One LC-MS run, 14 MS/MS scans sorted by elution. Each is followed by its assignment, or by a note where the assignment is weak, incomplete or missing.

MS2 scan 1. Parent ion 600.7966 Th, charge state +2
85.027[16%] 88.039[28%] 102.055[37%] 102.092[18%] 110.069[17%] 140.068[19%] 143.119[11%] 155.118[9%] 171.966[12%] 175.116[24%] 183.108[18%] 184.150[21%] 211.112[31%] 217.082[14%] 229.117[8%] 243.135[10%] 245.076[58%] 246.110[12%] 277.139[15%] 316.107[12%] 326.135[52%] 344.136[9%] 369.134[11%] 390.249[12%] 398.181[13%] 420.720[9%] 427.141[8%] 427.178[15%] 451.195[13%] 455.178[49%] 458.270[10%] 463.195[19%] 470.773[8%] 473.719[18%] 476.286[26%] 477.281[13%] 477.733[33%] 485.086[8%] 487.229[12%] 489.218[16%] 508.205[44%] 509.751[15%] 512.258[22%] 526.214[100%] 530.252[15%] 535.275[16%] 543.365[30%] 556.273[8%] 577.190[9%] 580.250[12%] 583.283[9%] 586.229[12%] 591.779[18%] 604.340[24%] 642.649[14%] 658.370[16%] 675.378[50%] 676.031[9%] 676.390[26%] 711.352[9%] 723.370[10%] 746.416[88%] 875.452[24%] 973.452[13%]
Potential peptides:
1) EVD[-18.0106]EAAQSTLR	75%
2) E[-18.0106]VDEAAQSTLR	10%
Protein match: Poly(3-hydroxyalkanoate) polymerase subunit PhaE (phaE, I3R9Z3) | Taxon: Haloferax mediterranei
Peak labels (top candidate):
102.06  a1
175.12  y1
229.12  b2
326.14  b3
455.18  b4
458.27  y4-H2O
476.29  y4
477.73  y9-H2O^2
508.21  b5-H2O
526.21  b5
604.34  y5
675.38  y6
746.42  y7
875.45  y8

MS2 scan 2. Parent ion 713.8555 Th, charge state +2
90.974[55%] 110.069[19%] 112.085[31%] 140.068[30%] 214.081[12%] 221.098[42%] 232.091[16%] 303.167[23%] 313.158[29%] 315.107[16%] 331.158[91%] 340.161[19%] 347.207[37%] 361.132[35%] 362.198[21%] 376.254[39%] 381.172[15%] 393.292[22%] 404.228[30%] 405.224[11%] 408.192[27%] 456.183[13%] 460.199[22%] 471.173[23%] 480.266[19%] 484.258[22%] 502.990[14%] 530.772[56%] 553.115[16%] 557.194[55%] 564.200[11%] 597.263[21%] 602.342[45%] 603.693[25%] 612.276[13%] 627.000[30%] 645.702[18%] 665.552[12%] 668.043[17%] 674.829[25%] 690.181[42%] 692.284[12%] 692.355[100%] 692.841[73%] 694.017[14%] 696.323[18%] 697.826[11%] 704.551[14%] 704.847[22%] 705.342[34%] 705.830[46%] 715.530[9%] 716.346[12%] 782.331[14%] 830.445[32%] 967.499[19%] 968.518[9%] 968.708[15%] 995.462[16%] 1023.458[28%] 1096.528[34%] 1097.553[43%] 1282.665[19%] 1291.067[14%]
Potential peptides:
1) [+43.0058]-TSVEHGQAGIGATR	80%
Peak labels:
110.07  Imm-H
214.08  b2-H2O
232.09  b2
303.17  a3
331.16  b3
347.21  y3
404.23  y4
460.20  b4
484.26  y10^2
597.26  b5
704.85  precursor-H2O^2
705.34  precursor-NH3^2
782.33  b7
830.45  y9
967.50  y10
1096.53  y11
1282.67  y13

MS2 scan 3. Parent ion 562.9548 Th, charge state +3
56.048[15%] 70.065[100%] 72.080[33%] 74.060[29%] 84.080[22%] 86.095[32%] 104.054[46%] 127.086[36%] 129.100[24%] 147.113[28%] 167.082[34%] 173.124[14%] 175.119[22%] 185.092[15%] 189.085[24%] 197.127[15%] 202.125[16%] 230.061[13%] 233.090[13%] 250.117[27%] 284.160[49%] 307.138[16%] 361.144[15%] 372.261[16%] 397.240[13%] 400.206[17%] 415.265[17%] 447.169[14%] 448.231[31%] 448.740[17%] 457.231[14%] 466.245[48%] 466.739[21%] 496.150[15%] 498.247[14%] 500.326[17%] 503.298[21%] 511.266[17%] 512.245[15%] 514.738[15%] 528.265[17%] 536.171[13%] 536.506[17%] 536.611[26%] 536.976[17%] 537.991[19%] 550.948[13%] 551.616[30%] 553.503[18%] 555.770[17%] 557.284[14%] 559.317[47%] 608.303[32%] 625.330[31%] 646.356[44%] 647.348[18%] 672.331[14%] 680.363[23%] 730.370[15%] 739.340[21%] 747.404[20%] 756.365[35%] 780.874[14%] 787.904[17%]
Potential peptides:
1) SPVINGGMPSTSGSPK[+43.0058]K	75%
2) SPVINGGMPSTSGSPKK[+43.0058]	15%
Protein match: Uncharacterized protein (HFX_6074, I3RAE1) | Taxon: Haloferax mediterranei
Peak labels (top candidate):
70.07  Imm-P
72.08  Imm-V
74.06  y1^2
84.08  Imm-K-NH3
86.10  Imm-L/I
104.05  Imm-M
147.11  y1
167.08  b2-H2O
185.09  b2
189.09  internal ST
197.13  internal PV
284.16  b3
397.24  b4
415.27  y3
466.25  y9^2
557.28  precursor-NH3^3
559.32  y5
608.30  b7-NH3
625.33  b7
646.36  y6
730.37  y7-NH3
739.34  b8-NH3
747.40  y7
756.37  b8

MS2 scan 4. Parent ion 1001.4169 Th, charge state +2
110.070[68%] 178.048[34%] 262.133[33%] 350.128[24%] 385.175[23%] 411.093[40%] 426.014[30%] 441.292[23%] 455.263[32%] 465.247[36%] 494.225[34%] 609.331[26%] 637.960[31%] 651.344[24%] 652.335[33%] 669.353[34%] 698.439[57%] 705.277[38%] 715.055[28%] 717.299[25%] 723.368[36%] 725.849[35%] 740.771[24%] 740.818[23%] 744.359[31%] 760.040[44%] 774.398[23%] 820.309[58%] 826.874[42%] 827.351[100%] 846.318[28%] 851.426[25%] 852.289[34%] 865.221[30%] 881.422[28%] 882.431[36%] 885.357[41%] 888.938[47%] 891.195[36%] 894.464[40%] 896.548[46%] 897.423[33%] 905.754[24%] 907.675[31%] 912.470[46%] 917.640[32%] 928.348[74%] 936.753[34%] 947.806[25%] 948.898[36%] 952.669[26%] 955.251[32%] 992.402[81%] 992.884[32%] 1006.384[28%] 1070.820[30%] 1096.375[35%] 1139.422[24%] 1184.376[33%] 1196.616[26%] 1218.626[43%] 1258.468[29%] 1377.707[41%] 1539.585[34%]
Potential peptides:
1) SFDIGYDGEDHHIMSEK + a sodium ion in place of a proton (+21.982 Da) (site open)	90%
Protein match: Uncharacterized protein (HFX_5226, I3R9Z8) | Taxon: Haloferax mediterranei
Peak labels:
110.07  Imm-H
350.13  b3
494.23  y4
744.36  y6
820.31  b7
881.42  y7
928.35  b16^2
948.90  y16-H2O^2
992.40  precursor-H2O^2
992.88  precursor-NH3^2
1006.38  b9
1258.47  b11
1539.59  y13

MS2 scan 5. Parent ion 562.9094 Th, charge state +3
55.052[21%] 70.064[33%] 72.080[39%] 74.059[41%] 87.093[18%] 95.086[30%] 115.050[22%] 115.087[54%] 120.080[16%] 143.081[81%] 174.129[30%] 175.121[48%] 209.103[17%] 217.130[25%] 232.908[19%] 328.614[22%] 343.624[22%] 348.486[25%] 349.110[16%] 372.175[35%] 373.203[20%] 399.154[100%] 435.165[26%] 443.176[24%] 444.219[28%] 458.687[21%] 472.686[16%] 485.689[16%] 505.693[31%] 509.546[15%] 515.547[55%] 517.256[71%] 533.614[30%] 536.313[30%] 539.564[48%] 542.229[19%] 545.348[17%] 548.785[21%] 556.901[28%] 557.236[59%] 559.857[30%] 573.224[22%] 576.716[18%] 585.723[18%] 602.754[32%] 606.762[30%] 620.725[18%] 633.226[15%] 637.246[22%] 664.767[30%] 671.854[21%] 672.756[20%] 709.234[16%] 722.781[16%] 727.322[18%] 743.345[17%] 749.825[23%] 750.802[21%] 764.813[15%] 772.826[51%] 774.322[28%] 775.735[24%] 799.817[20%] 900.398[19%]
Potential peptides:
1) AATVAETDFPEPMNR + a calcium ion in place of two protons (+37.947 Da) (site open)	40%
Peak labels:
70.06  Imm-P
72.08  Imm-V
74.06  Imm-T
115.09  a2
120.08  Imm-F
143.08  b2
175.12  y1
372.18  y6^2
515.55  y13^3
517.26  y4
556.90  precursor-H2O^3
557.24  precursor-NH3^3
637.25  y10^2
672.76  y11^2
743.35  y6
772.83  y13^2
799.82  y14-NH3^2

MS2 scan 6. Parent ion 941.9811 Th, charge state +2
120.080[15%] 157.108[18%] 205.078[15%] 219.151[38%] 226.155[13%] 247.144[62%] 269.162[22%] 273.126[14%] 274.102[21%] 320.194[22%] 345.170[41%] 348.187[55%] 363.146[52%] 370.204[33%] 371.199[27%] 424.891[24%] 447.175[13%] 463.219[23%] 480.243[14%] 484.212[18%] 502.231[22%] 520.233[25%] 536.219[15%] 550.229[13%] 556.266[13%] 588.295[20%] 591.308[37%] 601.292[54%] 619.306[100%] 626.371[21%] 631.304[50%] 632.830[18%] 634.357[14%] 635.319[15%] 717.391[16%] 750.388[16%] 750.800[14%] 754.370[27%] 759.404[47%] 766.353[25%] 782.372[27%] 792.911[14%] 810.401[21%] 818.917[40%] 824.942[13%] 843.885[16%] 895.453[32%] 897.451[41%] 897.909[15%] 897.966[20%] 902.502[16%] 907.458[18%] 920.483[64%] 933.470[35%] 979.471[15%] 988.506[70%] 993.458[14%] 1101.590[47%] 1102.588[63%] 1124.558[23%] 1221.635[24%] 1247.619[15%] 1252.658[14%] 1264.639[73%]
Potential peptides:
1) VFTDGVYITQKPK[+43.0058]TGDA	80%
Peak labels:
120.08  Imm-F
219.15  a2
226.16  internal KP
247.14  b2
269.16  internal PK[+43.0058]
274.10  internal TDG
320.19  a3
348.19  b3
363.15  y4
463.22  b4
502.23  b5-H2O
520.23  b5
601.29  b6-H2O
619.31  b6
631.30  y6
632.83  y11^2
759.40  y7
782.37  b7
810.40  y15-NH3^2
818.92  y15^2
895.45  b8
897.45  b16^2
933.47  precursor-NH3^2
988.51  y9
1101.59  y10
1102.59  y10 isotope
1124.56  b10
1247.62  y11-NH3
1252.66  b11
1264.64  y11

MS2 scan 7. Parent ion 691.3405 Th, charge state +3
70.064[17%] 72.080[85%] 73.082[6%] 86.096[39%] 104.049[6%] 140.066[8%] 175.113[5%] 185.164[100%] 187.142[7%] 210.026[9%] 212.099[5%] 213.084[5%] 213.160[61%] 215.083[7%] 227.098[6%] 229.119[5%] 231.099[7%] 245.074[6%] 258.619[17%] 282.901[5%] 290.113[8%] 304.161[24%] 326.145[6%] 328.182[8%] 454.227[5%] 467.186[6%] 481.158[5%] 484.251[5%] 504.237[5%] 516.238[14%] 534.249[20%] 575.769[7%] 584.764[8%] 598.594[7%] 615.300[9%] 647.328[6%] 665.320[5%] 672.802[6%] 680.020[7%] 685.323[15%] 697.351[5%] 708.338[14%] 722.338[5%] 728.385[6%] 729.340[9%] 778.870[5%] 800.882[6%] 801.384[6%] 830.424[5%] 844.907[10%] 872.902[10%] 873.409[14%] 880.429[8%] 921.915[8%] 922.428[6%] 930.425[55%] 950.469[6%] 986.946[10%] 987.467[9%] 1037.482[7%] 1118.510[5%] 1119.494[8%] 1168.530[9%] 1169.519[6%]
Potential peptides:
1) VLDGSGQPIDGGPEIVPDER + a sodium ion in place of a proton (+21.982 Da) (site open)	90%
Protein match: A-type ATP synthase subunit B (atpB, I3R1D2) | Taxon: Haloferax mediterranei
Peak labels:
70.06  Imm-P
72.08  Imm-V
73.08  Imm-V isotope
86.10  Imm-L/I
185.16  a2
213.08  internal PD
213.16  b2
229.12  internal LD
245.07  internal DE
258.62  y4^2
304.16  y2
328.18  b3
454.23  b5-H2O
516.24  y4
615.30  y5
685.32  precursor-H2O^3
708.34  y13^2
728.39  y6
800.88  y15^2
801.38  y15^2 isotope
872.90  y17^2
873.41  y17^2 isotope
921.92  y18-NH3^2
930.43  y18^2
986.95  y19^2
1118.51  b12

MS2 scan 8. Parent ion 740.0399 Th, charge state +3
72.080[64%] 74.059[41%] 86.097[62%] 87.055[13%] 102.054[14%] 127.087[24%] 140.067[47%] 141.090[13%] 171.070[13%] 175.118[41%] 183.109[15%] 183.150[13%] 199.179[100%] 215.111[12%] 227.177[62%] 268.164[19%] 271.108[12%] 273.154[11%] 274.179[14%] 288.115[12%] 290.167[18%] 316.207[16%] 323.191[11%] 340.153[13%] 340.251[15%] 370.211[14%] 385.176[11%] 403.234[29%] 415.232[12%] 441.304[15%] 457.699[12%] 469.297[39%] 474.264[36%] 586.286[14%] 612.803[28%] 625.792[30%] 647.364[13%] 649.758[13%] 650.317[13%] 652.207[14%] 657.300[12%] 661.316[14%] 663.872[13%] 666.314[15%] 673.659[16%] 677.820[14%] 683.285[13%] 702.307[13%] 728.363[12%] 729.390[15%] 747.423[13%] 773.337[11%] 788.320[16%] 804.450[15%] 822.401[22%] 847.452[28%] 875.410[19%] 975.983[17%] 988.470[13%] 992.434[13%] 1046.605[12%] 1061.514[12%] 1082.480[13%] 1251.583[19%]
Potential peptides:
1) IIIEIDEEADTETTK[+43.0058]AEVR	35%
Peak labels:
72.08  Imm-V
74.06  Imm-T
86.10  Imm-L/I
102.05  Imm-E
175.12  y1
199.18  a2
227.18  b2
323.19  y5^2
403.23  y3
415.23  y7-H2O^2
441.30  a4
469.30  b4
474.26  y4
729.39  y6-NH3
847.45  y7
875.41  y15^2

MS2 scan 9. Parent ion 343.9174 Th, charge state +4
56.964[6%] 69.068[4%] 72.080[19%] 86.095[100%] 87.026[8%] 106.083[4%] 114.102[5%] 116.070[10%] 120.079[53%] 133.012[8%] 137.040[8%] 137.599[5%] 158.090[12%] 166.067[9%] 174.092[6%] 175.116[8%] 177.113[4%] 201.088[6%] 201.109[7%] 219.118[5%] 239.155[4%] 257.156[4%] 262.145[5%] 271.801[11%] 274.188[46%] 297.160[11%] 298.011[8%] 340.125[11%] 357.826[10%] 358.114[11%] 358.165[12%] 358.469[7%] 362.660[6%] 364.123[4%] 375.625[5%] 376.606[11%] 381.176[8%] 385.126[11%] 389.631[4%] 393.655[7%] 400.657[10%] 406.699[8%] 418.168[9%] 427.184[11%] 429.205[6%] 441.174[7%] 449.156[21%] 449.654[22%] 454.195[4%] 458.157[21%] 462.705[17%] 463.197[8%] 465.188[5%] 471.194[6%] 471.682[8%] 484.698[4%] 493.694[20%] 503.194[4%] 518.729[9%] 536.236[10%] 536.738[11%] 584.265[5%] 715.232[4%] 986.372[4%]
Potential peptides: unidentified

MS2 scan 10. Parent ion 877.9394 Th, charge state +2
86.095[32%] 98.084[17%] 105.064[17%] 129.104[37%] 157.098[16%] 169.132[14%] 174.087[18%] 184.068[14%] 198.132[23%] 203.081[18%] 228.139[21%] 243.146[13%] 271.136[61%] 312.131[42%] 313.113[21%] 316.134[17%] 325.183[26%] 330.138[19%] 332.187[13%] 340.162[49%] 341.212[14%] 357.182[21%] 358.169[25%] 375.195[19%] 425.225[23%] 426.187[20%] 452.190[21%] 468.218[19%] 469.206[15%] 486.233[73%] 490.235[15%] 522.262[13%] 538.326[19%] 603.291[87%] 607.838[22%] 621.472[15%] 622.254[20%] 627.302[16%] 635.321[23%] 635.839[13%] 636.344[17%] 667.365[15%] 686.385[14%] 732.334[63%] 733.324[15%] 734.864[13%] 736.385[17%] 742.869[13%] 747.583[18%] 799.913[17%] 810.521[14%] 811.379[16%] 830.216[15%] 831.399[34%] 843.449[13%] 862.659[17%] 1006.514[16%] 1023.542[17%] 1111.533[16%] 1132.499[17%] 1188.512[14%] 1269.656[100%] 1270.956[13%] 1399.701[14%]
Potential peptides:
1) [+43.0058]-INSQPVELVEPEMAR	90%
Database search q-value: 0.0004 | Protein match: Small ribosomal subunit protein uS9 (rps9P, I3R8A3) | Taxon: Haloferax mediterranei
Peak labels:
86.10  Imm-L/I
129.10  a1
157.10  b1
243.15  a2
271.14  b2
312.13  internal NSQ-H2O
325.18  internal QPV
330.14  internal NSQ
340.16  b3-H2O
358.17  b3
468.22  b4-H2O
469.21  b4-NH3
486.23  b4
603.29  y5
635.32  y11^2
667.37  internal PVELVE
732.33  y6
742.87  y13^2
811.38  b7
831.40  y7
1006.51  b9-NH3
1023.54  b9
1269.66  y11

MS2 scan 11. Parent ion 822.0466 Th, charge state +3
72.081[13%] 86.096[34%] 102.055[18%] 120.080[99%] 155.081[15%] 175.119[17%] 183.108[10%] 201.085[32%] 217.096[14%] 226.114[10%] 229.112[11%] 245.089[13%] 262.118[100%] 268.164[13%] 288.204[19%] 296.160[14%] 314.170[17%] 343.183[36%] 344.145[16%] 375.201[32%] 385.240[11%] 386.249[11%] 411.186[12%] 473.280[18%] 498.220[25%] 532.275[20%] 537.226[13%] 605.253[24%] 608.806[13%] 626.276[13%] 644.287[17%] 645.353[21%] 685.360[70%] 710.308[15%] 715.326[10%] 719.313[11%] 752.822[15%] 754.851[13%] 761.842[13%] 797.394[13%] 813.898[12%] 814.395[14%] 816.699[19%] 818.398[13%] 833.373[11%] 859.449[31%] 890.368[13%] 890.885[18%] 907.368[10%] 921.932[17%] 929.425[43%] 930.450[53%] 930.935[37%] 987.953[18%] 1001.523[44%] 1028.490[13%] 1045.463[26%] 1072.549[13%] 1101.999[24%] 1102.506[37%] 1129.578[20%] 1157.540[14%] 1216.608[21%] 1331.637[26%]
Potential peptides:
1) FNLDDPQIDVQEVDEPDLNAR + a sodium ion in place of a proton (+21.982 Da) (site open)	90%
Protein match: Small ribosomal subunit protein uS3 (rps3P, I3R7Q3) | Taxon: Haloferax mediterranei
Peak labels:
72.08  Imm-V
86.10  Imm-L/I
102.06  Imm-E
120.08  Imm-F
175.12  y1
245.09  b2-NH3
262.12  b2
343.18  y6^2
344.15  internal LDD
375.20  b3
473.28  y4
605.25  b5
685.36  y6
752.82  y13-NH3^2
814.40  y7
921.93  y16-NH3^2
929.43  y8
930.45  y16^2
987.95  y17^2
1028.49  y9
1045.46  y18^2
1102.00  y19^2
1102.51  y19^2 isotope
1157.54  y10

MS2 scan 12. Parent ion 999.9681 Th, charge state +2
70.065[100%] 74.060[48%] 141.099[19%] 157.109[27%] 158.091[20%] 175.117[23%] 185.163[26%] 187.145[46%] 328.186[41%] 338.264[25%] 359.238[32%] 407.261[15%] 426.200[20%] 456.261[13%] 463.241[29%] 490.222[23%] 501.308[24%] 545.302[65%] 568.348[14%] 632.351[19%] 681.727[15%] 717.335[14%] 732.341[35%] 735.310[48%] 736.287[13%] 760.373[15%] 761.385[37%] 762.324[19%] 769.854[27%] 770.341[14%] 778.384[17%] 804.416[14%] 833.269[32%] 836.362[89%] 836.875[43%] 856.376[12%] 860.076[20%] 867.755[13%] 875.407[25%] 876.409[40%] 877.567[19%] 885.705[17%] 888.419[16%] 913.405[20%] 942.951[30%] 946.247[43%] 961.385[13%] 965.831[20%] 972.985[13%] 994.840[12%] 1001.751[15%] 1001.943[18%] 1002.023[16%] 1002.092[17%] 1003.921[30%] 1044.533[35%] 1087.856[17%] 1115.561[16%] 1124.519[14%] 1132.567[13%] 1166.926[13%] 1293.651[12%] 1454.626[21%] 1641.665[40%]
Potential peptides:
1) VLDLPAEDTFESDADALR with a sodium ion in place of a proton (+21.982 Da) (unlocalised)	40%
Peak labels:
70.07  Imm-P
74.06  Imm-T
157.11  y1-H2O
158.09  y1-NH3
175.12  y1
185.16  a2
328.19  b3
359.24  y3
456.26  y4-H2O
545.30  y5
760.37  b7
836.36  y15^2
875.41  b8
876.41  y8
1124.52  y10
1454.63  b13

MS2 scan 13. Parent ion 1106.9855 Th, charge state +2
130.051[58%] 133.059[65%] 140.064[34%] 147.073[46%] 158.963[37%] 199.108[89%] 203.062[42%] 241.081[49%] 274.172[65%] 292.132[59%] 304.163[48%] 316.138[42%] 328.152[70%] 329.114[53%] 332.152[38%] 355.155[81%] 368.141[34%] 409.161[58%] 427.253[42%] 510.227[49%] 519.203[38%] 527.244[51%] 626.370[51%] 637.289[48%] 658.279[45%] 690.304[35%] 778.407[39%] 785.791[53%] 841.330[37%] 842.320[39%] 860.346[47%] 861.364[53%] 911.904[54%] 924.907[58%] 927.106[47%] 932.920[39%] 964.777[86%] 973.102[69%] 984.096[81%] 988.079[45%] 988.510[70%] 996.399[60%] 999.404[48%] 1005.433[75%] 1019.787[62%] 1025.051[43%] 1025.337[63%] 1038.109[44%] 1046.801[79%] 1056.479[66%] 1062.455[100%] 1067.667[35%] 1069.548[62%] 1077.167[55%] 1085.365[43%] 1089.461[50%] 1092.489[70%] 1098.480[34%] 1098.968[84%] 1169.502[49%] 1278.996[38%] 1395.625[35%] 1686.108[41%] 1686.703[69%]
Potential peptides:
1) TPEQAMSDLASQLEQTEQNA plus a sodium ion in place of a proton (+21.982 Da), site not determined	40%
Peak labels:
199.11  b2
328.15  b3
332.15  y3
510.23  b5-NH3
527.24  b5
658.28  b6
690.30  y6
841.33  y7
842.32  b8-H2O
860.35  b8
1098.48  precursor-NH3^2
1169.50  y10
1686.70  y15

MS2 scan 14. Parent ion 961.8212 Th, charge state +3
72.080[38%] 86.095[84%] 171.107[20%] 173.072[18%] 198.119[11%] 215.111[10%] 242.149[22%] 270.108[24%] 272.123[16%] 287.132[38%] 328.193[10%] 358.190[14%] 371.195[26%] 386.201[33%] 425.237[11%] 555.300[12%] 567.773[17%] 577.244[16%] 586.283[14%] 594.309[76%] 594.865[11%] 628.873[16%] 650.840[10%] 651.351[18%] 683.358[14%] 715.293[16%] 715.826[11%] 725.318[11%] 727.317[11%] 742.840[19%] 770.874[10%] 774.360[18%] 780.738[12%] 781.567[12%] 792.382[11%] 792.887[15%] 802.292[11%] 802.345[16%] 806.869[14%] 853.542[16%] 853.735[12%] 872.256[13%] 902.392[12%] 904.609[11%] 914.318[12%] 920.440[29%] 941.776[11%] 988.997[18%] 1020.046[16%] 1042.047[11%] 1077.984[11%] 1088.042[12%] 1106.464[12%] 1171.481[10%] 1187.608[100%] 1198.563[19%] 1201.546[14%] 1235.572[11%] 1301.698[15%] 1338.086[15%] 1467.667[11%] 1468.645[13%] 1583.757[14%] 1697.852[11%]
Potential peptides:
1) GIAEAGSTDPAEVK[+43.0058]DVLPGLEMDTVLGR	30%
Peak labels:
72.08  Imm-V
86.10  Imm-L/I
215.11  y2-NH3
242.15  b3
272.12  internal AEA
328.19  y3-NH3
371.20  b4
386.20  internal VK[+43.0058]D
425.24  internal DVLP
586.28  b7
594.31  y11^2
650.84  y12^2
742.84  b15^2
774.36  a9
792.38  b16^2
792.89  b16^2 isotope
802.35  b9
920.44  y8
1187.61  y11
1198.56  b13
1467.67  b15-NH3
1583.76  b16

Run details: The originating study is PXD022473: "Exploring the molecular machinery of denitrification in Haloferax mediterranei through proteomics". The sample derives from Haloferax mediterranei ATCC 33500. Sample conditions: strain: R-4 (ATCC 33500); material: membrane fraction (detergent micelles); genotype: wild type; treatment: anaerobic with 50 mM nitrate (denitrifying); time: 6 days anaerobic incubation; medium: 20% salt water with 0.5% yeast extract; extract: Triton X-100 solubilised membrane proteins; method: reversed-phase peptide LC, positive ESI QTOF, Auto MS/MS. Proteolytic enzyme: trypsin. Fragmentation was carried out by CID.